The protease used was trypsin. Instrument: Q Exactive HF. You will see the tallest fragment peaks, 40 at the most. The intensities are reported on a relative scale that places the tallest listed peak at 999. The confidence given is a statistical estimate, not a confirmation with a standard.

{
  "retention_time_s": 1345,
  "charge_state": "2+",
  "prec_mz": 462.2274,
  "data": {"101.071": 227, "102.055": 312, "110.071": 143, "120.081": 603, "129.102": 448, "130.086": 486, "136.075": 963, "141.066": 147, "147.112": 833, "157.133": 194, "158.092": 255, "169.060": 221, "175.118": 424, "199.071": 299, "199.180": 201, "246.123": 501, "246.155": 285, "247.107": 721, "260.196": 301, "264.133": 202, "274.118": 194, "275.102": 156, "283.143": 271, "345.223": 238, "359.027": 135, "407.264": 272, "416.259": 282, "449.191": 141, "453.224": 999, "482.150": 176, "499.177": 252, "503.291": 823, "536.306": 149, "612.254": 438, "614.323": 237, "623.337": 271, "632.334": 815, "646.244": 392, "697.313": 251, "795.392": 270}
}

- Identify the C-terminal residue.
  Lysine, i.e. K.

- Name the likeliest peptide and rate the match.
  QGDSEFLK
ID confidence: 0.99

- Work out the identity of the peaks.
  101.071 a1
102.055 imm(E)
120.081 imm(F)
129.102 y1-H2O
130.086 y1-NH3
147.112 y1
158.092 a2
169.060 b2-NH3
260.196 y2
407.264 y3
453.224 prec-H2O(2+)
499.177 b5-H2O
536.306 y4
623.337 y5
646.244 b6-H2O
795.392 y7

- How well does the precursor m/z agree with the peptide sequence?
  A theoretical m/z of 462.2271 puts the error at +0.7 ppm.

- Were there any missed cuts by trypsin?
  No, none.

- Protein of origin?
  Uncharacterized protein LOC116288480 isoform X1 (LOC116288480, A0A6P8H6L8, Actinia tenebrosa), residues 173 to 180.

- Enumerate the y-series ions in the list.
  y1, y2, y3, y4, y5 and y7.